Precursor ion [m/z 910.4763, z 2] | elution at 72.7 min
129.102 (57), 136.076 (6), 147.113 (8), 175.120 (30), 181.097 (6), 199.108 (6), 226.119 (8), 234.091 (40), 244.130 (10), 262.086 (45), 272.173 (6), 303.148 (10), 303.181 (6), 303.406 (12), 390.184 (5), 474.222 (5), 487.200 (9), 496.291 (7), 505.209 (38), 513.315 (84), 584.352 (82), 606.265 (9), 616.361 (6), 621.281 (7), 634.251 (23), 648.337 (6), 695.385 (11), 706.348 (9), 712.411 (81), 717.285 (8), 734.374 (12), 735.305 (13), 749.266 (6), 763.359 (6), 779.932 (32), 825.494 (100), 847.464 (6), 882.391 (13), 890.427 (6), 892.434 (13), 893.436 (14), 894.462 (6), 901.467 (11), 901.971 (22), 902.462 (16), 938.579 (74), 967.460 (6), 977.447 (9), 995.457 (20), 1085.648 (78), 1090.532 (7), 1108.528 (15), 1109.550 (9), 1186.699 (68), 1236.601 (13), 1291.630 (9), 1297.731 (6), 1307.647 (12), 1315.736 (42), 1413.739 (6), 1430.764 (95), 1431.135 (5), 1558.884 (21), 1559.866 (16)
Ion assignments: y1 at 175.12 | a2 at 234.09 | internal KD at 244.13 | b2 at 262.09 | internal C[Propionamide]K at 303.15 | y2 at 303.18 | b3 at 390.18 | internal KDET at 474.22 | b4-H2O at 487.20 | y4-NH3 at 496.29 | b4 at 505.21 | y4 at 513.32 | y5 at 584.35 | b5 at 634.25 | y6-NH3 at 695.39 | y6 at 712.41 | b6-H2O at 717.29 | b6 at 735.31 | y13 2+ at 779.93 | y7 at 825.49 | parent-H2O 2+ at 901.47 | parent-NH3 2+ at 901.97 | y8 at 938.58 | a8 at 967.46 | b8-H2O at 977.45 | b8 at 995.46 | y9 at 1085.65 | b9-H2O at 1090.53 | b9 at 1108.53 | y10 at 1186.70 | b10 at 1236.60 | y11-H2O at 1297.73 | b11 at 1307.65 | y11 at 1315.74 | y12-NH3 at 1413.74 | y12 at 1430.76
Interpretation: SC[Propionamide]KDETFLLQAPLQR [favoured, 75%] or none of these [outside chance, 25%]

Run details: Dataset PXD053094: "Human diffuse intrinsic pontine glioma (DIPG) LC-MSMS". In terms of species, the sample is from Homo sapiens. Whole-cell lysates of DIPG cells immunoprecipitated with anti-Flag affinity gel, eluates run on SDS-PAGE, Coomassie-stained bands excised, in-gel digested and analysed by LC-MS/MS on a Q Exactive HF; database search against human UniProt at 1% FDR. The sample: material: anti-Flag immunoprecipitate from whole-cell lysate; extract: Flag affinity pull-down, SDS-PAGE gel bands. Proteins were cut into peptides with trypsin. The instrument was Q Exactive HF, and the fragmentation method was HCD.